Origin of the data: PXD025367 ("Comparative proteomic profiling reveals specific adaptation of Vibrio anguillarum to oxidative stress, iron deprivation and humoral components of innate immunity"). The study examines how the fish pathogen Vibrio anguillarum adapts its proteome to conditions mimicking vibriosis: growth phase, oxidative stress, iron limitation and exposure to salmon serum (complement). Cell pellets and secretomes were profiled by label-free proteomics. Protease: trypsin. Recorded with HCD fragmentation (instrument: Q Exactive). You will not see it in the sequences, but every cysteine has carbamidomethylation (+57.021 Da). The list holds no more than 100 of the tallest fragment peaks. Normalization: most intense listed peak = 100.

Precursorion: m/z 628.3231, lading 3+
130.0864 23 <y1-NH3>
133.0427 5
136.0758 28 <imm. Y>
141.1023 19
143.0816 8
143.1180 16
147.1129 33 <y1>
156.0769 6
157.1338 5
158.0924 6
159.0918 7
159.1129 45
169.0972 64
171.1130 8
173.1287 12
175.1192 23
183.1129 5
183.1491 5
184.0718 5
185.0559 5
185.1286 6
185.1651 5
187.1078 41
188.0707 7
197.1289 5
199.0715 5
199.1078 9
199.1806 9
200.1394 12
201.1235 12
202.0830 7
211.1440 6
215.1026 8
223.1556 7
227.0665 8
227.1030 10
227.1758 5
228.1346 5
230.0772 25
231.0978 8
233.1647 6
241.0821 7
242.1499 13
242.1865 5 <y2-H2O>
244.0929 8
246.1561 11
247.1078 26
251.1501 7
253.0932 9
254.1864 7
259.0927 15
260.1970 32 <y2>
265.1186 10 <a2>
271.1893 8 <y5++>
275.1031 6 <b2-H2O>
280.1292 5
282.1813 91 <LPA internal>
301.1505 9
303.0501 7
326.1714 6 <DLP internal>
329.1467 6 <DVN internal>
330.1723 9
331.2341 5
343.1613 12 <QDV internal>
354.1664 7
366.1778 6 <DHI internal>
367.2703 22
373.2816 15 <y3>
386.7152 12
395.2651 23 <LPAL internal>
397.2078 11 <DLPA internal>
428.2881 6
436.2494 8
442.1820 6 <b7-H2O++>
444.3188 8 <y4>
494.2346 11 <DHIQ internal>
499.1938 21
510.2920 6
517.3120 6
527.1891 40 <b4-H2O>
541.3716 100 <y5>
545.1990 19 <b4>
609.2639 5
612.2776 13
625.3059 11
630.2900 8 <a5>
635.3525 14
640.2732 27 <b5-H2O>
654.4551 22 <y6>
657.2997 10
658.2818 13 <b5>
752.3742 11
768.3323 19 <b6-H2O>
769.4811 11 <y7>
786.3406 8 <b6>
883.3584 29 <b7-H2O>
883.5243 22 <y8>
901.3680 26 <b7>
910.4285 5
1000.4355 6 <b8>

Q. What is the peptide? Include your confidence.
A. EYDHIQDVNDLPALLK
Chance of being right: 0.99

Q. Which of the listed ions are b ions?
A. b4, b5, b6, b7 and b8.

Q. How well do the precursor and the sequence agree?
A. The expected m/z is 628.3230, making the error +0.1 ppm.